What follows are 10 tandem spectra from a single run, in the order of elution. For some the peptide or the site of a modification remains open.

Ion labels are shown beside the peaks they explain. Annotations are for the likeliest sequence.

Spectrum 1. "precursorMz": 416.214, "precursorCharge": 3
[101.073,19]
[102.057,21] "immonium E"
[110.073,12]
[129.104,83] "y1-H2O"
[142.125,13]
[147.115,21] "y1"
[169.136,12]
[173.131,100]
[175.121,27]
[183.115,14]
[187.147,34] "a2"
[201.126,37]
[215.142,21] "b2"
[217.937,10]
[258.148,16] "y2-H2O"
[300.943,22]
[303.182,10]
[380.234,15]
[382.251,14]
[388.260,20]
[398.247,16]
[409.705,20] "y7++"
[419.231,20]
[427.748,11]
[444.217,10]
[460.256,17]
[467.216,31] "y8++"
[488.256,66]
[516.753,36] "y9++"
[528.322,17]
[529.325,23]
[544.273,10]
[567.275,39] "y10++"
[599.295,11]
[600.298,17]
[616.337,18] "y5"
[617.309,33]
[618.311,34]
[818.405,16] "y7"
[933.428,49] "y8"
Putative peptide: ITVDSDKPS[+27.9949]EK (low); or ITVDS[+27.9949]DKPSEK (low)

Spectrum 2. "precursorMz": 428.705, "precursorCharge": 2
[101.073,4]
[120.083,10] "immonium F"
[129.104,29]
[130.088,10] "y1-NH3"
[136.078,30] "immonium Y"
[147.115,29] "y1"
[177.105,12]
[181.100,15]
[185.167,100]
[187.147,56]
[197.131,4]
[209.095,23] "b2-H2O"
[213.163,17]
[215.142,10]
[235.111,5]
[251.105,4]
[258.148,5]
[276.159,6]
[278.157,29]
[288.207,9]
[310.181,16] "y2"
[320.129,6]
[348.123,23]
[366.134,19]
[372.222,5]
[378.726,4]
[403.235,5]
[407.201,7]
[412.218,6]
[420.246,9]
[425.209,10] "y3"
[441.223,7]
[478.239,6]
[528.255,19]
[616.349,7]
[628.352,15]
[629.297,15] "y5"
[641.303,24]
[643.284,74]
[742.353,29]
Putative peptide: EPGFDYK via the M+1 peak (high)
Elemental formula: C40H54N8O13 | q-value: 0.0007

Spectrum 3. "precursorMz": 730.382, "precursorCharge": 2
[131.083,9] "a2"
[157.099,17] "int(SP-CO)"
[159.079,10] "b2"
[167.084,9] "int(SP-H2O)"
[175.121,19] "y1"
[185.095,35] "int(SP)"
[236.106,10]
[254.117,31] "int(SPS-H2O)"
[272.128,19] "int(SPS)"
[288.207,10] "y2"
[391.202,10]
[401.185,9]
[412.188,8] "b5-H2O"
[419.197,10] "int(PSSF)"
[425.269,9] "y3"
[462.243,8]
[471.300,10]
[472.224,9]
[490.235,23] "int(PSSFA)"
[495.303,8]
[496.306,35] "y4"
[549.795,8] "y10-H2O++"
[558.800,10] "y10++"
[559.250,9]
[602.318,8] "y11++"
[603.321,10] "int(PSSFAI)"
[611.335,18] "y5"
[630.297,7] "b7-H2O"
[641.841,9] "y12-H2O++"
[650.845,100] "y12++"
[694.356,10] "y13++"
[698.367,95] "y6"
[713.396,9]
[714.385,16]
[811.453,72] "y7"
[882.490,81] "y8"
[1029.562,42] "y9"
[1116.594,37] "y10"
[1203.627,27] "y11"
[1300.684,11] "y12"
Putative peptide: ASPSSFAISDAHLR via the M+1 peak (very high)
Elemental formula: C63H99N19O21 | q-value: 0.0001

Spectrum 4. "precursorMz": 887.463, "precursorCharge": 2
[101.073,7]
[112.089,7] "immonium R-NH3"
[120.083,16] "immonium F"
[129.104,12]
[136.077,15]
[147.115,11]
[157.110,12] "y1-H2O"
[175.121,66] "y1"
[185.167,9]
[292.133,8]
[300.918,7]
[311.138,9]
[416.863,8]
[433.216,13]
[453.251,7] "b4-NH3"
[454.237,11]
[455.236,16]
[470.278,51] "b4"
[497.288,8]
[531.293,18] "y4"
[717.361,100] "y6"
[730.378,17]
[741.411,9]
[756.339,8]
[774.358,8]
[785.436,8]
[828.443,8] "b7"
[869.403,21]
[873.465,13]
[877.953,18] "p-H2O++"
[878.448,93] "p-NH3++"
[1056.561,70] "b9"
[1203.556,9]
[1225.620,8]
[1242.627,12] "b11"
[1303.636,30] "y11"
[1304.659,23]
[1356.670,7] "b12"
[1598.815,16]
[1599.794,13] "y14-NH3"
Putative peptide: RLAEPFNLDGENIER via the M+1 peak (high)
Elemental formula: C76H121N23O26 | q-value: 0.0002 | Species: Leuconostoc gelidum

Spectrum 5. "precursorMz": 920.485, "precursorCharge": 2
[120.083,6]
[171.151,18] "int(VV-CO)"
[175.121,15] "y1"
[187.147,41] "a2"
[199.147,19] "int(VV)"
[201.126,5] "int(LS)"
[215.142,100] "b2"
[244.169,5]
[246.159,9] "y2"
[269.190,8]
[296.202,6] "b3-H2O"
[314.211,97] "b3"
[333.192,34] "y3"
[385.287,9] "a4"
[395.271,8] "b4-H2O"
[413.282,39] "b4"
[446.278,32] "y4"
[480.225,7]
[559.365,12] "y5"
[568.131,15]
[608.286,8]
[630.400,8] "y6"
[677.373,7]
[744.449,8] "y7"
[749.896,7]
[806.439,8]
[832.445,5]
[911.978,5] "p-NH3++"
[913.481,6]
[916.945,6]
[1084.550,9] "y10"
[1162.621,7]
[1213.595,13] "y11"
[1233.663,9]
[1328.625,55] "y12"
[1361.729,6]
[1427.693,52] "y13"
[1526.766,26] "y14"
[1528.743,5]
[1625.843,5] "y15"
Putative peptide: TLVVVDED[-18.0106]NENAILSAR (low); or TLVVVDEDNE[-18.0106]NAILSAR (very low)

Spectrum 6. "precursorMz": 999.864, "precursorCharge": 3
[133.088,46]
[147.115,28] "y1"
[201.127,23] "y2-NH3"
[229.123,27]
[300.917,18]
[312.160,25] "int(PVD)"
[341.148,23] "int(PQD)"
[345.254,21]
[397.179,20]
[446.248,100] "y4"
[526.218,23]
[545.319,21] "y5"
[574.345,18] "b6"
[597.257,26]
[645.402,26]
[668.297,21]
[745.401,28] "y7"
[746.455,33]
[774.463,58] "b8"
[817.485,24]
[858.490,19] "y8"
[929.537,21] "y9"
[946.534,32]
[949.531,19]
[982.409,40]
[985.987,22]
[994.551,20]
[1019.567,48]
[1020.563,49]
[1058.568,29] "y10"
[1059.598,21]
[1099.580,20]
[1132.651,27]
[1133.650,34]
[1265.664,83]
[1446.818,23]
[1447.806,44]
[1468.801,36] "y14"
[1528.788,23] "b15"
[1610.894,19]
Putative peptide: KGAAFVSLPQDIDDAPVDVEALAQ[+0.9840]VPMAK via the M+1 peak (high)
Elemental formula: C133H214N32O44S

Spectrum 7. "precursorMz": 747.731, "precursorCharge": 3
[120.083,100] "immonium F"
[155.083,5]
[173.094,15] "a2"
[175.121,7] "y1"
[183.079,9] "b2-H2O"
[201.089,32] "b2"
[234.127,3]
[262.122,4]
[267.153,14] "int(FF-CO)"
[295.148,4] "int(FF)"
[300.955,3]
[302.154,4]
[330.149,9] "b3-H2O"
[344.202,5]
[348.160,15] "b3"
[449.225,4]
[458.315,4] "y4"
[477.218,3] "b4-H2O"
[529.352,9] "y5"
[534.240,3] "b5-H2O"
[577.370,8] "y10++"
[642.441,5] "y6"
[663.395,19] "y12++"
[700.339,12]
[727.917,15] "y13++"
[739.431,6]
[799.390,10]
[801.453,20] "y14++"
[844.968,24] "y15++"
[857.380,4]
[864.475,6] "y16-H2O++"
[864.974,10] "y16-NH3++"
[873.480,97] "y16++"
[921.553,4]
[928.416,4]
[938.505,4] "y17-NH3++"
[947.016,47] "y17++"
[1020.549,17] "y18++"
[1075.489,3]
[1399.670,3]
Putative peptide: EAFFGSFEGDRLNQLAGLLR via the M+1 peak (very high)
Elemental formula: C101H154N28O30 | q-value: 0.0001

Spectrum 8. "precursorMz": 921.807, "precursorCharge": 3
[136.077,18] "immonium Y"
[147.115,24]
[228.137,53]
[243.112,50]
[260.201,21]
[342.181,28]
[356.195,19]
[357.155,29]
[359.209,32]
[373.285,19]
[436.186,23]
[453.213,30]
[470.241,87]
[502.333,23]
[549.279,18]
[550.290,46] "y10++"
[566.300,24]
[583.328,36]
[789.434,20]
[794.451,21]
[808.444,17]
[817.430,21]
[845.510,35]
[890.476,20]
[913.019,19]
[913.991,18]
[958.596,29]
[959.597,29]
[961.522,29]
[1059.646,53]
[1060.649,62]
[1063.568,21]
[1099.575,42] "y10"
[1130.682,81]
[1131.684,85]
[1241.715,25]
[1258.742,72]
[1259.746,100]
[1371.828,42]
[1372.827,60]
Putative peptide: VANTALALDMDVIGYDPGLNANTAWR via the M+2 peak (very low)

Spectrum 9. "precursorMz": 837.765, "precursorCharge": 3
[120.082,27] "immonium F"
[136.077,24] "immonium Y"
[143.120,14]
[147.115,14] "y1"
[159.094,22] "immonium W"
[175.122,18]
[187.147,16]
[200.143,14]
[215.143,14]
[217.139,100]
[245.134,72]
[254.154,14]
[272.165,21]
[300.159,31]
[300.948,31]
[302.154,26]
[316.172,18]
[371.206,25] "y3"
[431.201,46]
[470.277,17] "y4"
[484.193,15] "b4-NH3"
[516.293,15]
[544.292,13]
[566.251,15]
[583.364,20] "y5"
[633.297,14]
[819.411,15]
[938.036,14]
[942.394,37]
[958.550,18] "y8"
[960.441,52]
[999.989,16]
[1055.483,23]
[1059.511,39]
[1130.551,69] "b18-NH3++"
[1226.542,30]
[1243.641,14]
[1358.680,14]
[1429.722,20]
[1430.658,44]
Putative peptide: QDAWEYQILNQYDFIIVHSK via the M+1 peak (moderate)

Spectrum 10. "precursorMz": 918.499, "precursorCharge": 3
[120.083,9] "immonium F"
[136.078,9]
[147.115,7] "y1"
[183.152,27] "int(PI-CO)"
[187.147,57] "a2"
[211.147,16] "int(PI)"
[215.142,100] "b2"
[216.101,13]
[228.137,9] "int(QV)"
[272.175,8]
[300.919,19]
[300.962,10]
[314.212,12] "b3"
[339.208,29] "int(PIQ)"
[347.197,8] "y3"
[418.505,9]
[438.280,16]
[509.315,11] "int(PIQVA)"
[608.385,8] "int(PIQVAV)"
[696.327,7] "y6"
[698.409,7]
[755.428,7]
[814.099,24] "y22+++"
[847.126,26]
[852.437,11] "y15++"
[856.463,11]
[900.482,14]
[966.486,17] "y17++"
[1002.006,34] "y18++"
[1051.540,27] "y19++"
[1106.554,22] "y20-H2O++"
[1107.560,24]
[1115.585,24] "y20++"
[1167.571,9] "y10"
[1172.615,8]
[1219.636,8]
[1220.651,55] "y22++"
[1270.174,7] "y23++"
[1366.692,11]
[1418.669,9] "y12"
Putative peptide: TIVPIQVAVESVVGH[+57.0215]PQFVSFDAEK (low)

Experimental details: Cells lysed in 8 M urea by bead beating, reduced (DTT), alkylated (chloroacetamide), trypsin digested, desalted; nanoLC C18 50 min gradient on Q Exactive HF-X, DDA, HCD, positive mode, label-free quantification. Sample conditions: material: bacterial cells; medium: meat simulation medium; time: exponential growth phase. Digest: trypsin. Spectra were acquired by HCD fragmentation; the instrument was Q Exactive HF-X.